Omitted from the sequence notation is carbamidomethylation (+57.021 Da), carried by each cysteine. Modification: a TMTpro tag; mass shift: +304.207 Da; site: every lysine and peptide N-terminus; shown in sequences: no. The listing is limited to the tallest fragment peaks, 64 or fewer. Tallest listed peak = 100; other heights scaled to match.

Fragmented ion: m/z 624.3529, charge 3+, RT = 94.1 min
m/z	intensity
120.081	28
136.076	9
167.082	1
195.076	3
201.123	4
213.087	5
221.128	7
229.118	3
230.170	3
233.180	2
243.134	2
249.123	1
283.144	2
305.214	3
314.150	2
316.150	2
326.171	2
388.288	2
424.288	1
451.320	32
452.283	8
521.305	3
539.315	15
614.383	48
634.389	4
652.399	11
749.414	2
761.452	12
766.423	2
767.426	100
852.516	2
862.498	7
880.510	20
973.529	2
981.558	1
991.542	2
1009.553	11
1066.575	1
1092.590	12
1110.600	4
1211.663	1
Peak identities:
immonium F: 120.081
immonium Y: 136.076
internal SI: 201.123
internal TF-CO: 221.128
internal ID: 229.118
internal IE: 243.134
internal TF: 249.123
cleaved tag: 305.214
internal SID: 316.150
a1: 424.288
y1: 451.320
b1: 452.283
b2-H2O: 521.305
b2: 539.315
y2: 614.383
b3-H2O: 634.389
b3: 652.399
b4-H2O: 749.414
y3: 761.452
b4: 767.426
a5: 852.516
y4: 862.498
b5: 880.510
y5-H2O: 973.529
a6: 981.558
y5: 991.542
b6: 1009.553
b7-H2O: 1092.590
b7: 1110.600
Putative IDs:
* FSIDIETFYK (prob. 0.99)
PTMs: only the fixed ones
Calculated monoisotopic mass: 1870.0373 Da
Precursor error: -0.3 ppm
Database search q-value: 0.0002
From protein: Phosphatidylinositol transfer protein, membrane-associated 2 (Pitpnm2, A0A8I6AUE0)
Stretches of unproven order: none

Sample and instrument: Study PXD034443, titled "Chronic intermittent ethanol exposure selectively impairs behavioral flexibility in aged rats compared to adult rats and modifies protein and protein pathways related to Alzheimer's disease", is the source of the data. Material from Rattus norvegicus was analysed. Sample conditions: material: hippocampus; time: young adult (8 weeks old at start); tmt mix: ethanol gavage and water gavage rats; fraction: 11. Enzyme used for proteolysis: trypsin. Recorded on Q Exactive HF.